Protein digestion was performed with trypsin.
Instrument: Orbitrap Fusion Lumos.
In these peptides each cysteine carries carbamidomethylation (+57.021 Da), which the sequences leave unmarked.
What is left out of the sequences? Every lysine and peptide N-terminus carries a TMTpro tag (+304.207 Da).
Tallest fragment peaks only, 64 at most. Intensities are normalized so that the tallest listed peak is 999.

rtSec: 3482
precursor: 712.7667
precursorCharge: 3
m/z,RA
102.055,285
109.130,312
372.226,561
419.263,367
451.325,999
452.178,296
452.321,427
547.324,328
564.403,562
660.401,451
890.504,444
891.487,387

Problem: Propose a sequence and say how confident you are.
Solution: {"NQITEVLDLELIK": "high, 99%"}

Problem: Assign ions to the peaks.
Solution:
m/z 451.325: y(1)
m/z 564.403: y(2)
m/z 419.263: b(1)
m/z 547.324: b(2)
m/z 660.401: b(3)
m/z 890.504: b(5)
m/z 102.055: E immonium

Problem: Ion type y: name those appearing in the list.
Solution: y1 and y2.

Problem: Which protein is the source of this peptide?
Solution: T-complex protein 11-like protein 1 (Tcp11l1, Q8BTG3), residues 154 to 166.

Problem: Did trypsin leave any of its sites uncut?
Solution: No.